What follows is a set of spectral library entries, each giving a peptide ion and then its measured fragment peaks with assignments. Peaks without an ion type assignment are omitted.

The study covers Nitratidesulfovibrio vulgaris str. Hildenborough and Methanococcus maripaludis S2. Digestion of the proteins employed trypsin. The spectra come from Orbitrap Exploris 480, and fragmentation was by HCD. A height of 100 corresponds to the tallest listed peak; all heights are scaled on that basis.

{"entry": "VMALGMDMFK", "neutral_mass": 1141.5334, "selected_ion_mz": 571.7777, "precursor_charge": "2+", "peak_mz": [104.053,120.081,129.103,130.087,147.113,157.134,171.114,175.091,185.129,203.085,203.122,231.117,294.182,302.155,304.098,425.224,540.254,671.294,728.313,841.398,912.435,1043.482], "intensity": [12.88,45.00,48.41,4.63,9.36,12.25,4.25,5.24,8.44,5.93,97.95,50.93,10.00,28.00,6.02,14.86,13.01,7.87,63.82,43.58,100.00,22.14], "assignment": ["immonium M","immonium F","y1-H2O","y1-NH3","y1","int AL-CO","int LG","int MA-CO","int AL","int MA","a2","b2","y2","b3","int GMD","y3","y4","y5","y6","y7","y8","y9"]}
Probability: 99%

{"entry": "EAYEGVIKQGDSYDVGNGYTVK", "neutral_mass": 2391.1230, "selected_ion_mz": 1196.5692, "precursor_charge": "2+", "peak_mz": [129.102,136.076,147.113,246.182,347.230,532.201,550.211,567.315,621.286,631.275,639.312,649.284,738.379,762.370,815.890,837.448,872.439,950.478,950.983,952.485,1018.524,1187.566,1188.068,1190.573,1202.574,1374.623,1485.648,1502.676,1503.683,1555.705,1630.778,1743.882], "intensity": [19.79,21.39,12.77,11.07,27.01,14.98,17.74,16.07,23.95,15.60,16.19,51.89,42.88,21.09,17.02,51.84,11.25,21.59,27.84,14.32,23.16,44.70,100.00,16.65,27.06,40.89,17.98,23.33,25.39,14.92,31.35,11.69], "assignment": ["y1-H2O","immonium Y","y1","y2","y3","b5-H2O","b5","y5","a6","b6-H2O","b12 2+","b6","y7","b7","y15 2+","y8","y16 2+","y18 2+","y18 2+ 13C","y9","b9","prec-H2O 2+","prec-NH3 2+","b11","y11","y13","y14-NH3","y14","y14 13C","b14","y15","y16"]}
Probability: 99%

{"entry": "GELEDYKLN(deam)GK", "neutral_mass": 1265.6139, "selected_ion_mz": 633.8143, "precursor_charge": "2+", "peak_mz": [129.103,130.087,136.076,147.113,159.077,186.125,187.072,204.135,215.139,243.134,300.156,319.161,358.163,432.245,475.239,484.241,520.278,540.784,596.301,723.407,820.423,838.433,948.477,949.465,967.477,1063.502,1080.552], "intensity": [100.00,11.06,12.68,16.96,26.38,7.66,42.33,31.20,14.40,11.91,19.25,30.69,10.82,22.19,11.37,11.04,13.90,45.54,10.65,26.41,8.41,53.18,9.40,17.35,53.12,12.70,25.57], "assignment": ["y1-H2O","y1-NH3","immonium Y","y1","a2","y2-H2O","b2","y2","int EL-CO","int EL","b3","y3","int LED","y4","y8-H2O 2+","y8 2+","int DYKL","y9 2+","y10-H2O 2+","y6","y7-H2O","y7","b8","y8-H2O","y8","b9","y9"]}
Probability: 99%